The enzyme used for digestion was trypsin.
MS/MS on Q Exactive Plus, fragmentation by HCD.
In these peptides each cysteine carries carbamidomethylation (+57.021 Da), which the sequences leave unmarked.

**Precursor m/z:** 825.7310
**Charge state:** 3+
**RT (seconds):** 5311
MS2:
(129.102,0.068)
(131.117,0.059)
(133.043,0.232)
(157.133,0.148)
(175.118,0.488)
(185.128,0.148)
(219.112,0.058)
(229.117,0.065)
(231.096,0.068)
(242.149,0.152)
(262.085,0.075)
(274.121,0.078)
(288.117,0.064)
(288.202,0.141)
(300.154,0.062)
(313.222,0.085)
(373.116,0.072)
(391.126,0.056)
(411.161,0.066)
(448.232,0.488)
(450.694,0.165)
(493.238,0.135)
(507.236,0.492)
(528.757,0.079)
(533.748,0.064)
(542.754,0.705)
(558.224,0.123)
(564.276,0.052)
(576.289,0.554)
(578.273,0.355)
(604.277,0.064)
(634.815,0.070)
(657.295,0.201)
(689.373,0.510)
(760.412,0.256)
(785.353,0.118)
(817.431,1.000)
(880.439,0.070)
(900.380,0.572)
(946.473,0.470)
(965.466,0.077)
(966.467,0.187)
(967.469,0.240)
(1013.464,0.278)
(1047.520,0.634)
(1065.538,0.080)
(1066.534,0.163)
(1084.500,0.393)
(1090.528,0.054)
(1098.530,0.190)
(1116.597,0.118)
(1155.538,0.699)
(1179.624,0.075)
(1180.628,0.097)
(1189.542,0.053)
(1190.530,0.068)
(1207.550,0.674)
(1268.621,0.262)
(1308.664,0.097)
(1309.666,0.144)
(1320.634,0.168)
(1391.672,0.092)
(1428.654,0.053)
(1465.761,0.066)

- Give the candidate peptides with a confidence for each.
  1. DTHGFVGADLAALCTEGALQCIR: 99%

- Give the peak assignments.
  imm. C(cam) 133.04
int LA-28 157.13
y1 175.12
int LA 185.13
int DL 229.12
int TE 231.10
int LQ 242.15
int CT 262.09
int LC 274.12
int TEG 288.12
y2 288.20
int ADL 300.15
int CTE-18 373.12
int CTE 391.13
b4 411.16
y3 448.23
b9(2+) 450.69
b10(2+) 507.24
b11-18(2+) 533.75
b11(2+) 542.75
b5 558.22
y4 576.29
b12(2+) 578.27
y10(2+) 604.28
b13(2+) 634.82
b6 657.30
y5 689.37
y6 760.41
b8 785.35
y7 817.43
b9 900.38
y8 946.47
b10 1013.46
y9 1047.52
b11 1084.50
b12 1155.54
y10-18 1189.54
y10-17 1190.53
y10 1207.55
b13 1268.62
y11 1320.63
y12 1391.67
b14 1428.65